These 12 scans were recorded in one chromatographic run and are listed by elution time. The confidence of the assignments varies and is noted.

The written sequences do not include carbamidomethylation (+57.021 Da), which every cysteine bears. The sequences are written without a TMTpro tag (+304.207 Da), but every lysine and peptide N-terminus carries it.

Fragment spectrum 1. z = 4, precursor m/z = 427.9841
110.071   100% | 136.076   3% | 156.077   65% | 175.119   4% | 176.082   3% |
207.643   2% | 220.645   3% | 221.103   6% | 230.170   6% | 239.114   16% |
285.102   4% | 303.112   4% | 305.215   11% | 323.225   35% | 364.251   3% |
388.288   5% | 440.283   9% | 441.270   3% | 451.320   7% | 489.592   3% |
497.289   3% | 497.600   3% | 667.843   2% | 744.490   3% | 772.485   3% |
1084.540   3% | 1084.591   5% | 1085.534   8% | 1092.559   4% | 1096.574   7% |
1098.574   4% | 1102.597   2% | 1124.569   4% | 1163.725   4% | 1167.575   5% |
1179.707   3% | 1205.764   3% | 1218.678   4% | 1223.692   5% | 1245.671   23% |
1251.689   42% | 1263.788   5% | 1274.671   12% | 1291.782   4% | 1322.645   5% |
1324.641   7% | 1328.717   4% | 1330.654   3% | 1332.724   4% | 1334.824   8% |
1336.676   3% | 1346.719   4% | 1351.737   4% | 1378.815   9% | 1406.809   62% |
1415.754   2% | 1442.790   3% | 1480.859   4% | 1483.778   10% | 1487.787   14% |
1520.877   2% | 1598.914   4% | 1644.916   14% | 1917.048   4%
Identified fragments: none
Assignment: unassigned

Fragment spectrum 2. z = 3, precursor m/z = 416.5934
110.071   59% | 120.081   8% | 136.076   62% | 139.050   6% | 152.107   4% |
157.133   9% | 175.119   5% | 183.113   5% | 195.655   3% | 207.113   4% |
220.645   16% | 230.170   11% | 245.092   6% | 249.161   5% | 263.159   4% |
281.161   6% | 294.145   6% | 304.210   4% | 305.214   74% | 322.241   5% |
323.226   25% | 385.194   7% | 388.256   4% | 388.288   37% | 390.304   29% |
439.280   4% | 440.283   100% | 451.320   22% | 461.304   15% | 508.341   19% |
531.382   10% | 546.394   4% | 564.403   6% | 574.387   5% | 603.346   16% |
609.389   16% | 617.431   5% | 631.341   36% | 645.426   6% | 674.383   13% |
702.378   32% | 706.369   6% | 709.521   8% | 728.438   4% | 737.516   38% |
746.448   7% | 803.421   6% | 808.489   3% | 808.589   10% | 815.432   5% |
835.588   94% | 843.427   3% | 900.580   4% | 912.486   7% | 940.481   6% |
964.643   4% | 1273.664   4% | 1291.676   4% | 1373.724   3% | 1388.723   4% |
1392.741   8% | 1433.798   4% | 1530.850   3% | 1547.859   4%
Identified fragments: none
Assignment: unidentified

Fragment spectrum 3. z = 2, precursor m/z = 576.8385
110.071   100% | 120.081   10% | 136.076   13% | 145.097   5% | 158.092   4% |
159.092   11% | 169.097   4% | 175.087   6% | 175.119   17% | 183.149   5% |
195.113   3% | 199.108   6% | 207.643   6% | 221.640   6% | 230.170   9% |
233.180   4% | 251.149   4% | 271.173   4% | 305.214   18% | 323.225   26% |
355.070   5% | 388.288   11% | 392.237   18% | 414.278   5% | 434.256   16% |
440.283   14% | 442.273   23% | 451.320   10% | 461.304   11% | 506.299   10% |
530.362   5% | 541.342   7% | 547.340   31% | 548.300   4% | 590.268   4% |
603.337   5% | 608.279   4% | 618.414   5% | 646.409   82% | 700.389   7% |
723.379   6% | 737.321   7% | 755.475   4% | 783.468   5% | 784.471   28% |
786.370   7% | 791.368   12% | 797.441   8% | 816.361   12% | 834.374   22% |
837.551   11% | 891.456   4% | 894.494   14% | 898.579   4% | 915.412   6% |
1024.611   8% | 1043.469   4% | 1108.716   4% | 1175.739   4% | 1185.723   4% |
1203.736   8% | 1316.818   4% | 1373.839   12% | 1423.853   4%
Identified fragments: none
Assignment: none found

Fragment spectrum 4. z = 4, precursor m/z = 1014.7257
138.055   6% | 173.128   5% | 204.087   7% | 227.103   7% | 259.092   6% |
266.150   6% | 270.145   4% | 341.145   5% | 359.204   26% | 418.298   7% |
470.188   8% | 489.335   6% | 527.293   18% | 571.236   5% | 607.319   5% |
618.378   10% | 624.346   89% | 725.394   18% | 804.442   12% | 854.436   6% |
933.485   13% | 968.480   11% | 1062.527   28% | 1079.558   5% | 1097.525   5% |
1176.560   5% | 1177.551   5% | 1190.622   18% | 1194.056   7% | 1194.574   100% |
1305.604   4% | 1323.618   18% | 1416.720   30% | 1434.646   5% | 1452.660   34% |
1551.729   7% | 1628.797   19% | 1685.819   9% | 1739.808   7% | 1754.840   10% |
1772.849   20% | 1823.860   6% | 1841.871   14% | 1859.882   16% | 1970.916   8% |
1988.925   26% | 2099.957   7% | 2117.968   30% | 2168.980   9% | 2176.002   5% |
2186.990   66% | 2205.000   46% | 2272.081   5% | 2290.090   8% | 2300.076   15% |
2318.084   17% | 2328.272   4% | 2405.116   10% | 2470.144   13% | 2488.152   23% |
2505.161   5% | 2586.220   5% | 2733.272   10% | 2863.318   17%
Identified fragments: none
Assignment: no reliable match

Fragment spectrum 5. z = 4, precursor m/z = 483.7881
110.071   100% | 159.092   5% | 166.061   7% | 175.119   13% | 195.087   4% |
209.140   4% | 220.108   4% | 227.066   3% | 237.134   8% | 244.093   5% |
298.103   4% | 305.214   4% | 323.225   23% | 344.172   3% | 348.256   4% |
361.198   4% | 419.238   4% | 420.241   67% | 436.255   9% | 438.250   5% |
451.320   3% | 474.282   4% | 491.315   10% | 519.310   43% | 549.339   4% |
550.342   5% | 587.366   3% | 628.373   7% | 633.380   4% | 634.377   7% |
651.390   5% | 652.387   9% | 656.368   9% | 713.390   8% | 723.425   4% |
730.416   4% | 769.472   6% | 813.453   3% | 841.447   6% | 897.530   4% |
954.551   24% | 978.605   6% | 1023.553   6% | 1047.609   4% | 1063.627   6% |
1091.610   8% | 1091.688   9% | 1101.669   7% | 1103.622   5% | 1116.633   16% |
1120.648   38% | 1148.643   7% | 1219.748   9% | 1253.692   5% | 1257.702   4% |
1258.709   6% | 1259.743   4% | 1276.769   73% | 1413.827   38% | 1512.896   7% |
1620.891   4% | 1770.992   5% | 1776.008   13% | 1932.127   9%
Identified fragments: none
Assignment: no confident match

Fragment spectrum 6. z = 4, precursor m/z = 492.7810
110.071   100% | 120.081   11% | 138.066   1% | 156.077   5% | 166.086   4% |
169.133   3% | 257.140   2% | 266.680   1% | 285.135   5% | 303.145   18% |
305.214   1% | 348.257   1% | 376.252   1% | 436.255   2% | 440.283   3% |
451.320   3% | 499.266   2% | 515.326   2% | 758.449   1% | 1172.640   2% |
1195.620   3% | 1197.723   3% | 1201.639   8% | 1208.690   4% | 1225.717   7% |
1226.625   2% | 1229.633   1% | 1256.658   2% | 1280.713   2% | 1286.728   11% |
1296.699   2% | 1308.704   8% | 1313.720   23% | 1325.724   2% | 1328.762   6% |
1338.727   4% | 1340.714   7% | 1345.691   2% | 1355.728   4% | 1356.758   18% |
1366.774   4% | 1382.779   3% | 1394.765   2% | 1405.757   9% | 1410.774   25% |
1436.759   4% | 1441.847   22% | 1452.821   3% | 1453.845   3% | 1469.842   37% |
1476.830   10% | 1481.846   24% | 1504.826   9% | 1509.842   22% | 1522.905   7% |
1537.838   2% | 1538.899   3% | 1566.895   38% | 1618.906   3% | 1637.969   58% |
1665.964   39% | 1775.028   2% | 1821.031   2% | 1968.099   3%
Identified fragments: none
Assignment: unassigned

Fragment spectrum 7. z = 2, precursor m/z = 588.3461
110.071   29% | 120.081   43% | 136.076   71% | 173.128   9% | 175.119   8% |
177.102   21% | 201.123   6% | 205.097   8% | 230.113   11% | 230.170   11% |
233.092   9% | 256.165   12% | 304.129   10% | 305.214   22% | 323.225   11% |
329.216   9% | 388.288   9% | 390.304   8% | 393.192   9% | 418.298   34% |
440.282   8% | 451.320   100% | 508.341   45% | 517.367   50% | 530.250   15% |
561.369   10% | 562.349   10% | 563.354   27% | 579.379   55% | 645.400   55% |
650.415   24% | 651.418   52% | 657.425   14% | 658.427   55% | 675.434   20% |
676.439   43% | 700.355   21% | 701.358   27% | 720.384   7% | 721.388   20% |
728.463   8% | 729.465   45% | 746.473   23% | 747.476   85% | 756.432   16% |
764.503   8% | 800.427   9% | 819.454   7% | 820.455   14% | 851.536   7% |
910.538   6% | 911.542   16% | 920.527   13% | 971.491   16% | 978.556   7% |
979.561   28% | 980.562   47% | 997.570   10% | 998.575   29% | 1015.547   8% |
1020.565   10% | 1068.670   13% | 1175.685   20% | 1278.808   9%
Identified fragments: none
Assignment: unassigned

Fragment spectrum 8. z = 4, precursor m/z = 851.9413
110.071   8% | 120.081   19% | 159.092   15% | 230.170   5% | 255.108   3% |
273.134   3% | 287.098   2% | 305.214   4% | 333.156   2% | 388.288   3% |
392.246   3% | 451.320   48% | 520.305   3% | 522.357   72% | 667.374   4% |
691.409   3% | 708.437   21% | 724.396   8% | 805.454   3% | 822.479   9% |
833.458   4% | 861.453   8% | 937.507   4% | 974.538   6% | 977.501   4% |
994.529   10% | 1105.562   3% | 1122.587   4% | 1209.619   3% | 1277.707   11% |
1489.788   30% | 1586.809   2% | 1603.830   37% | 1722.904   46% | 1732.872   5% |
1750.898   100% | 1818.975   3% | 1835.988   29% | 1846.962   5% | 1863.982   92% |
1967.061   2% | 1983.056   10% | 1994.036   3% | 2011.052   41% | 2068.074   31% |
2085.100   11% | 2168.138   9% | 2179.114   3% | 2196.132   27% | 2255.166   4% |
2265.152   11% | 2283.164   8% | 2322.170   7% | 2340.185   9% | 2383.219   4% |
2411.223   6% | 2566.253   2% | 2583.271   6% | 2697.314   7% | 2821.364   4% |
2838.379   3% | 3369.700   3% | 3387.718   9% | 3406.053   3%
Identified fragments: none
Assignment: unidentified

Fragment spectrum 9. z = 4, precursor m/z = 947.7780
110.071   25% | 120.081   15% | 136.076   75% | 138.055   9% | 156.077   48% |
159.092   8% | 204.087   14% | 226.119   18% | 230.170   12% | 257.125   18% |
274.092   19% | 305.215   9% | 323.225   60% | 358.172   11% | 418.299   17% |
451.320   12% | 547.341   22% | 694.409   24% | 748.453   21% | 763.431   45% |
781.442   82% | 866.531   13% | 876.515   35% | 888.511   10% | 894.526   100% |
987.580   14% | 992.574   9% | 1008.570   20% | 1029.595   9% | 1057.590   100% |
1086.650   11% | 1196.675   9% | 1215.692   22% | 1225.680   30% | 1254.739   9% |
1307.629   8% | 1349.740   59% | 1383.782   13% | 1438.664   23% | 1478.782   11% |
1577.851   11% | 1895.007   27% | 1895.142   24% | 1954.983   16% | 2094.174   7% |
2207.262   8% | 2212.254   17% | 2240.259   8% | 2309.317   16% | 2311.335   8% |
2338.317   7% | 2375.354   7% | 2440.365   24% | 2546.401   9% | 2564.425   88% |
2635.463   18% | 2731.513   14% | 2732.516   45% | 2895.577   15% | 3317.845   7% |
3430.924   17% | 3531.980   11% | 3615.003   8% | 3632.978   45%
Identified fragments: none
Assignment: none found

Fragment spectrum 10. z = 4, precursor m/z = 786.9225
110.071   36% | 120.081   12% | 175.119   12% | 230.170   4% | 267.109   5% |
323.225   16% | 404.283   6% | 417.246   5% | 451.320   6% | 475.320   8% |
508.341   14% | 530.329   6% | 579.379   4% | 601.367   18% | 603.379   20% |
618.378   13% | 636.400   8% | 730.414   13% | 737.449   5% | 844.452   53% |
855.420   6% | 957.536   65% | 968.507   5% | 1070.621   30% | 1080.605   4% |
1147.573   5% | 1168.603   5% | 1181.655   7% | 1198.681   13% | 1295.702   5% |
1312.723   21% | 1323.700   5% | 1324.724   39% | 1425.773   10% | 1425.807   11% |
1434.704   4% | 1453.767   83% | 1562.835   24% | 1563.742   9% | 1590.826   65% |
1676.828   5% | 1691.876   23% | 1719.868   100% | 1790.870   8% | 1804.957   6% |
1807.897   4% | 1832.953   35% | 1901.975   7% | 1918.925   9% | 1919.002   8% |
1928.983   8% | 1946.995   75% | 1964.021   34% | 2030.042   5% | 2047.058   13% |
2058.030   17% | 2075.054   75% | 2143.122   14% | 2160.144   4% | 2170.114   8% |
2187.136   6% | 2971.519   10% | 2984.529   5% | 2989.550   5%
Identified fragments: none
Assignment: no reliable match

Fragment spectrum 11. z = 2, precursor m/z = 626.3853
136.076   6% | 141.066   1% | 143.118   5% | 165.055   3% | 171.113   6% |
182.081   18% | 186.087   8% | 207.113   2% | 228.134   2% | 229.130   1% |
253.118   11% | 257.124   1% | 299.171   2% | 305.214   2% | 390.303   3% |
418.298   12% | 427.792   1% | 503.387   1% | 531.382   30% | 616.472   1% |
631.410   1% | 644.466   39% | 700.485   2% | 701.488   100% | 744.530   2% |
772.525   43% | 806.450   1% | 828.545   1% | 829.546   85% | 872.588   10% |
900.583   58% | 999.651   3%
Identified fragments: none
Assignment: no peptide assigned

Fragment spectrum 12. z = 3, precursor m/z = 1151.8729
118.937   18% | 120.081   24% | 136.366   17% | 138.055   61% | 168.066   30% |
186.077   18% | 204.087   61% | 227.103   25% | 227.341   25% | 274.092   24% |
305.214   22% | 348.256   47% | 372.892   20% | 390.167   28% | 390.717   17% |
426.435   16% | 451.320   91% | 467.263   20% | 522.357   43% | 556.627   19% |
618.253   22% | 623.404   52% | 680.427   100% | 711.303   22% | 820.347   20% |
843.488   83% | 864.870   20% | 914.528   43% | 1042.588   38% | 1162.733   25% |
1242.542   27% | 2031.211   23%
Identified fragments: none
Assignment: no reliable match

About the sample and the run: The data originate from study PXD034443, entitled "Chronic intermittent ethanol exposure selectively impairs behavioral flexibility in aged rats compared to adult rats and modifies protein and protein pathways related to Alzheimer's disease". Sample: Rattus norvegicus. Experimental condition: material: hippocampus; time: young adult (8 weeks old at start); tmt mix: ethanol gavage and water gavage rats; fraction: 19. Enzyme: trypsin. The spectra were recorded on Q Exactive HF.